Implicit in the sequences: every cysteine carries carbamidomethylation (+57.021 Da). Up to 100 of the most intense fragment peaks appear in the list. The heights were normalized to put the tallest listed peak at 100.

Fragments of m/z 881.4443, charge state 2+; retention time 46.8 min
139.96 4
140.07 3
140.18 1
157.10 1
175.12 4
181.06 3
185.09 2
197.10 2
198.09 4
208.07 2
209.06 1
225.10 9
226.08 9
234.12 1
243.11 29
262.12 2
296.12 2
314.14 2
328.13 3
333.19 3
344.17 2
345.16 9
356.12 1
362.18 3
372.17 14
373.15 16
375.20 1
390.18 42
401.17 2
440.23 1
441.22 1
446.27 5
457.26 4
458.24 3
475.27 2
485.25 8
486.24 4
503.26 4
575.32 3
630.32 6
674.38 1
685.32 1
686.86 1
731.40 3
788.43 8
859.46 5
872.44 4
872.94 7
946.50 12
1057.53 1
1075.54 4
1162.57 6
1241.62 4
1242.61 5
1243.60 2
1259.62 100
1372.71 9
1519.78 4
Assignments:
mz,ion
175.12,y1
333.19,y3
446.27,y4
575.32,y5
674.38,y6
731.40,y7
788.43,y8
859.46,y9
946.50,y10
1075.54,y11
1162.57,y12
1259.62,y13
630.32,y13^2
1372.71,y14
686.86,y14^2
1519.78,y15
243.11,b2
390.18,b3
503.26,b4
1057.53,y11-H2O
1241.62,y13-H2O
225.10,b2-H2O
226.08,b2-NH3
372.17,b3-H2O
373.15,b3-NH3
485.25,b4-H2O
362.18,a3
475.27,a4
872.44,parent-H2O^2
872.94,parent-NH3^2
157.10,int. GV
185.09,int. PS
234.12,int. NF-CO
262.12,int. NF
296.12,int. PSE-H2O
314.14,int. PSE
375.20,int. NFL
401.17,int. PSES
1242.61,y13-H2O isotope
Possible peptides:
- QNFLPSESAGGVELSAR	99%
Elemental formula: C75H120N22O27 | Calculated monoisotopic mass: 1760.8693 Da | Precursor error: +2.7 ppm | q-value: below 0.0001 | Observed mass: 1760.874 Da

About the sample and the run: Enzyme used for proteolysis: trypsin. Frag. method: HCD.